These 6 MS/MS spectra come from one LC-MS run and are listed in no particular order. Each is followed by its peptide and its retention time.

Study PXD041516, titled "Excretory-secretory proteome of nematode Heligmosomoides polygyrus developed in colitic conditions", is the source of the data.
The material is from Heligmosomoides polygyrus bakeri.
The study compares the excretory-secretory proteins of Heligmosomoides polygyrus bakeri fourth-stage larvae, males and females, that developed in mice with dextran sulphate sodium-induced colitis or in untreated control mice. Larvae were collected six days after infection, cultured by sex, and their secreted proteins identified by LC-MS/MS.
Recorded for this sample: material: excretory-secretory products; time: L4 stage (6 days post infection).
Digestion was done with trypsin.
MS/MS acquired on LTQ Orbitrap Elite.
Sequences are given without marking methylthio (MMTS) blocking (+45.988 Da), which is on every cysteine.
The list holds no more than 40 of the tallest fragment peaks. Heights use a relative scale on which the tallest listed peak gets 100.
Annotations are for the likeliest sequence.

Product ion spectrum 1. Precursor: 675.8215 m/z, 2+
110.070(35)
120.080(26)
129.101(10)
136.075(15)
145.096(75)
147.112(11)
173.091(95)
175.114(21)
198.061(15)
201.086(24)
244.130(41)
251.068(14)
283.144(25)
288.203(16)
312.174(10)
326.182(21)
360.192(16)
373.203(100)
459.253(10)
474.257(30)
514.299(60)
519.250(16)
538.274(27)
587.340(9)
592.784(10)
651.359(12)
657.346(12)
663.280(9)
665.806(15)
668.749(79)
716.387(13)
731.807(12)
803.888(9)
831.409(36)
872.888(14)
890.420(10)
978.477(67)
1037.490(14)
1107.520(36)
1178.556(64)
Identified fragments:
- y1 +K, 147.112
- y3 +PE, 373.203
- y4 +T, 474.257
- y5 +L, 587.340
- y6 +E, 716.387
- y7 +D, 831.409
- y8 +F, 978.477
- y9 +E, 1107.520
- y10 +A, 1178.556
- b2 +TA, 173.091
- b3 +A, 244.130
- y1-18, 129.101
- a2, 145.096
- int. AE, 201.086
- imm F, 120.080
Proposed peptide: TAAEFDELTPEK
How sure: 99%
Runners-up: n/a
Eluted at 73.0 min

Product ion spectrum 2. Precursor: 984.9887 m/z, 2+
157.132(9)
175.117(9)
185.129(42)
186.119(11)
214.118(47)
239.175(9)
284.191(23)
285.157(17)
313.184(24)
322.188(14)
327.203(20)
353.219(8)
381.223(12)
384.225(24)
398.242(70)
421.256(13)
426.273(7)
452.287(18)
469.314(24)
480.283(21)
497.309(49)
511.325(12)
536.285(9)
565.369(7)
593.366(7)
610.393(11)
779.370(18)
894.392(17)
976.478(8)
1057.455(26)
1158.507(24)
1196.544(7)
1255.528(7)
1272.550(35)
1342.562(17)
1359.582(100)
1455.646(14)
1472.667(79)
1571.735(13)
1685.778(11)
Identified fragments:
- y1 +R, 175.117
- y2 +F, 322.188
- y3 +V, 421.256
- y4 +D, 536.285
- y6 +NE, 779.370
- y7 +D, 894.392
- y8 +Y, 1057.455
- y9 +T, 1158.507
- y10 +N, 1272.550
- y11 +S, 1359.582
- y12 +L, 1472.667
- y13 +V, 1571.735
- y14 +N, 1685.778
- b2 +LA, 185.129
- b4 +VN, 398.242
- b5 +V, 497.309
- b6 +L, 610.393
- y10-17, 1255.528
- y11-17, 1342.562
- y12-17, 1455.646
- b5-17, 480.283
- b6-17, 593.366
- a2, 157.132
- a5, 469.314
- parent-17^2, 976.478
- int. VN, 214.118
- int. AVN, 285.157
- int. NVL, 327.203
- int. AVNV, 384.225
- int. VNVL, 426.273
Proposed peptide: LAVNVLSNTYDNEDVFR
How sure: 99%
Runners-up: n/a
Eluted at 112.9 min

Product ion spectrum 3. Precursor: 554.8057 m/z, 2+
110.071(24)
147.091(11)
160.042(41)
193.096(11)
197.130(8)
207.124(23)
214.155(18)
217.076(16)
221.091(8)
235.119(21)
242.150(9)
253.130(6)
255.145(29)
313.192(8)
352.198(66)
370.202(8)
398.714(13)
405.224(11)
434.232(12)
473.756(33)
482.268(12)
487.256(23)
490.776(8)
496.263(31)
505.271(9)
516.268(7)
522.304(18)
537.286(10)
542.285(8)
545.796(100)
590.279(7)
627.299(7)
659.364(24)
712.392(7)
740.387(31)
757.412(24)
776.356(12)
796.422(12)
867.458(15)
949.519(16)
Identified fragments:
- y2 +HV, 255.145
- y3 +P, 352.198
- y5 +GL, 522.304
- y6 +H, 659.364
- y7 +H, 796.422
- y7^2, 398.714
- y8 +A, 867.458
- y8^2, 434.232
- y9^2 +L, 490.776
- b2 +QL, 242.150
- b7, 757.412
- b9^2 +PH, 496.263
- b6-17, 627.299
- b7-17, 740.387
- b7-18^2, 370.202
- b9-18^2, 487.256
- a2, 214.155
- parent-18^2, 545.796
- int. PH-28, 207.124
- int. PH, 235.119
- int. HGLP, 405.224
- imm H, 110.071
Proposed peptide: QLAHHGLPHV
How sure: 99%
Runners-up: n/a
Eluted at 77.3 min

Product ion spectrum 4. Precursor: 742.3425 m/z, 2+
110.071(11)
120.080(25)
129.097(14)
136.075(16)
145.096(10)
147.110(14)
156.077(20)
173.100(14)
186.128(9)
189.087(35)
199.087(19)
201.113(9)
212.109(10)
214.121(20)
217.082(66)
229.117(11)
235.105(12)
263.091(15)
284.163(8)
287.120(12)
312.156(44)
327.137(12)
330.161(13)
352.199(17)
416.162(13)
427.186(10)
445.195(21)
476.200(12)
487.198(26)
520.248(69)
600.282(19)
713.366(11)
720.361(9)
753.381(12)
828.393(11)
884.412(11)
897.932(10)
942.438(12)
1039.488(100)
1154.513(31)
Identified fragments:
- y1 +H, 156.077
- y2 +M, 287.120
- y3 +E, 416.162
- y4 +A, 487.198
- y5 +L, 600.282
- y6 +L, 713.366
- y7 +D, 828.393
- y8 +N, 942.438
- y9 +P, 1039.488
- y9^2, 520.248
- y10 +D, 1154.513
- b2 +DT, 217.082
- b4 +LD, 445.195
- b3-18, 312.156
- b4-18, 427.186
- a2, 189.087
- int. LD, 229.117
- imm H, 110.071
Proposed peptide: DTLDPNDLLAEMH
How sure: 99%
Runners-up: n/a
Eluted at 121.1 min

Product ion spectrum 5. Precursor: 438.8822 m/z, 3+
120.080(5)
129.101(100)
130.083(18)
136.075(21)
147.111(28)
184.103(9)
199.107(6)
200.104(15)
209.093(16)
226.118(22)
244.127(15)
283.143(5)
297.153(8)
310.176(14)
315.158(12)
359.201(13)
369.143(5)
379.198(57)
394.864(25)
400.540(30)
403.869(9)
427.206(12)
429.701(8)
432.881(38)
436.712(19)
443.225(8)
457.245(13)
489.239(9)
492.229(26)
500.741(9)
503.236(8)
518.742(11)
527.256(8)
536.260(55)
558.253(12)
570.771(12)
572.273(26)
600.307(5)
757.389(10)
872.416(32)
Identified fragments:
- y1 +K, 147.111
- y2 +Y, 310.176
- y3 +F, 457.245
- y4 +D, 572.273
- y6 +GK, 757.389
- y6^2, 379.198
- y7 +N(+0.98), 872.416
- y7^2, 436.712
- y8^2 +Q, 500.741
- y9^2 +A, 536.260
- y10^2 +K, 600.307
- y10^3, 400.540
- b2 +DK, 244.127
- b4 +AQ, 443.225
- b5 +N(+0.98), 558.253
- b8^2 +GKD, 429.701
- b9^2 +F, 503.236
- y1-18, 129.101
- y8-17^2, 492.229
- y9-18^2, 527.256
- b2-18, 226.118
- b3-18, 297.153
- parent-18^3, 432.881
- int. AQ, 200.104
- imm F, 120.080
- imm Y, 136.075
Proposed peptide: DKAQN(+0.98)GKDFYK
How sure: 99%
Runners-up: n/a
Eluted at 30.4 min

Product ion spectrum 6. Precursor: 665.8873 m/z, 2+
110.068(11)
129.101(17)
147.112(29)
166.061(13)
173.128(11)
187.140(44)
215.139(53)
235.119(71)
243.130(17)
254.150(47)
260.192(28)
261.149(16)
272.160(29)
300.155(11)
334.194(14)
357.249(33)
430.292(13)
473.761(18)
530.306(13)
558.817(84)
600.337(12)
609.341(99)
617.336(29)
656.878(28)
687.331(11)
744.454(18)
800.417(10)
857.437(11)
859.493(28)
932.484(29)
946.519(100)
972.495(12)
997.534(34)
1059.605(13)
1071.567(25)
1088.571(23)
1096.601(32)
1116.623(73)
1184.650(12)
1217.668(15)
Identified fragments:
- y1 +K, 147.112
- y2 +L, 260.192
- y7, 744.454
- y8 +D, 859.493
- y9 +S, 946.519
- y9^2, 473.761
- y10 +L, 1059.605
- y10^2, 530.306
- y11 +G, 1116.623
- y11^2, 558.817
- y12 +T, 1217.668
- y12^2, 609.341
- b2 +LT, 215.139
- b3 +G, 272.160
- b10, 972.495
- b11 +V, 1071.567
- b12 +L, 1184.650
- y1-18, 129.101
- y12-18^2, 600.337
- b3-18, 254.150
- a2, 187.140
- parent-18^2, 656.878
Proposed peptide: LTGLSDADKAVLK
How sure: 90%
Runners-up: n/a
Eluted at 114.3 min